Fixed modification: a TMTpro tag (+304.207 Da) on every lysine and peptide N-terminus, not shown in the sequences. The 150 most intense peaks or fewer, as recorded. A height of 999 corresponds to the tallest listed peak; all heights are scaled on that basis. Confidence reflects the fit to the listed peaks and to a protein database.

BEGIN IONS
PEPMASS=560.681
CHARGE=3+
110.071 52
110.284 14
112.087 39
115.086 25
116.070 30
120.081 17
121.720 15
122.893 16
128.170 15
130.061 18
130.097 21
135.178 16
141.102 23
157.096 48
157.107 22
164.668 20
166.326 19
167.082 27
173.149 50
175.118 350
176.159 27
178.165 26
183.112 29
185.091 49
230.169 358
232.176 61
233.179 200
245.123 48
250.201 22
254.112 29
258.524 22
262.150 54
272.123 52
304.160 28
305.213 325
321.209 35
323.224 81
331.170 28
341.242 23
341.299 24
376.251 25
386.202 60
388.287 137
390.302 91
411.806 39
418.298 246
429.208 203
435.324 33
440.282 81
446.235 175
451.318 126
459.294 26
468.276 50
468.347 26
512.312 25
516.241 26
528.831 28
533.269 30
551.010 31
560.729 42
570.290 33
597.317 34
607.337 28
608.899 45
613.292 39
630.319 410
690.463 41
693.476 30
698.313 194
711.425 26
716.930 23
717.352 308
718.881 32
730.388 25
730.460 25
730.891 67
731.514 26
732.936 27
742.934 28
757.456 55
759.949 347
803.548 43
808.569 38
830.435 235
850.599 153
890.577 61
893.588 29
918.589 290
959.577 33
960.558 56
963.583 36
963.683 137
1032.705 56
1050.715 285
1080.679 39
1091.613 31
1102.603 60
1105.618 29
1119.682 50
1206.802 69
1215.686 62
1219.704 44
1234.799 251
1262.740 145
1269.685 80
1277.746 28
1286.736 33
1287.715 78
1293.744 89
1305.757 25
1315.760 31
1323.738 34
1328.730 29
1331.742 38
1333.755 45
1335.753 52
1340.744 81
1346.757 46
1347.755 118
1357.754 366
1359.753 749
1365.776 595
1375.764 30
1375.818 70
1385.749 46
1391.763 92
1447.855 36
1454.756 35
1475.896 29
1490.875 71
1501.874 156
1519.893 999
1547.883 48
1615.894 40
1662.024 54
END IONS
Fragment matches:
m/z 175.118: y1 +R
m/z 262.150: y2 +S
m/z 446.235: y4 +PS
m/z 533.269: y5 +S
m/z 630.319: y6 +P
m/z 717.352: y7 +S
m/z 830.435: y8 +L
m/z 1262.740: y9 +K
m/z 418.298: b1 +L
m/z 850.599: b2 +K
m/z 963.683: b3 +L
m/z 1050.715: b4 +S
m/z 1234.799: b6 +PS
m/z 157.107: y1-H2O
m/z 245.123: y2-NH3
m/z 331.170: y3-H2O
m/z 429.208: y4-NH3
m/z 516.241: y5-NH3
m/z 613.292: y6-NH3
m/z 1032.705: b4-H2O
m/z 608.899: b6-H2O^2+
m/z 390.302: a1
m/z 1206.802: a6
m/z 254.112: int SPS-H2O
m/z 272.123: int SPS
m/z 112.087: imm(R-NH3)
m/z 305.213: cleaved tag
Best candidate: LKLSPSPSSR
Certainty: very strong, 99%
Other contenders: none
Mods: only the fixed ones | Monoisotopic mass: 1679.0227 Da | Share of listed intensity explained: 32% | Bonds covered: 8 of 9 | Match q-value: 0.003 | Precursor neutral mass: 1679.021 Da | Order taken from the database: P7-S8

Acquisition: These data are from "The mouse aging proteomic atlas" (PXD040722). Sample species: Mus musculus. Sample conditions: strain: C57BL/6J; genotype: wild type; mixed in run: ages 6, 15, 24 and 30 months. Enzyme: trypsin. These spectra were measured on Orbitrap Fusion Lumos.